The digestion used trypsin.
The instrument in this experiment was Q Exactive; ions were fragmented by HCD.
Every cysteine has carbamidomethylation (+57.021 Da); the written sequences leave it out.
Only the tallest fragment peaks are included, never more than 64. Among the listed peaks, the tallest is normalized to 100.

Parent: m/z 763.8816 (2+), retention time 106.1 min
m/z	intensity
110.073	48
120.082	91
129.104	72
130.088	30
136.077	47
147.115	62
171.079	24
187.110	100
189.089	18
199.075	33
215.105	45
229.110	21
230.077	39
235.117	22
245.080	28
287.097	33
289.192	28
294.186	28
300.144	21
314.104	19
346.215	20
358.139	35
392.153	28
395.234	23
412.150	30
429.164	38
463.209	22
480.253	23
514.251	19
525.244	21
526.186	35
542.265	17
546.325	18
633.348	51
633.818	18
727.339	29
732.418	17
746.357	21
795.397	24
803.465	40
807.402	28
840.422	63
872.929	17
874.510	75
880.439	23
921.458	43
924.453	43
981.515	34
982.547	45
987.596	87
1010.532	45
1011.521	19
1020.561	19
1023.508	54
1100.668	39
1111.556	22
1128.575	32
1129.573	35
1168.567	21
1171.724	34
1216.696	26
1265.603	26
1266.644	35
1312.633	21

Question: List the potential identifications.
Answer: DVGSGTGILCMFAAK [0.99]

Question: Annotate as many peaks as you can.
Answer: imm. F = 120.082; y1-H2O = 129.104; y1-NH3 = 130.088; y1 = 147.115; a2 = 187.110; b2 = 215.105; y3 = 289.192; y6 = 727.339; y7 = 840.422; y9 = 1010.532; y10 = 1111.556; y13 = 1312.633

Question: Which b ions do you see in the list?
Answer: b2.

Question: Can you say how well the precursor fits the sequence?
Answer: Error +14.2 ppm vs. calculated m/z 763.8707.

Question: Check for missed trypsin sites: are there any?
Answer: No.

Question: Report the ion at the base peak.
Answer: m/z 187.110 is due to a2, that is, the first 2 residues (DV), charge 1+, minus CO.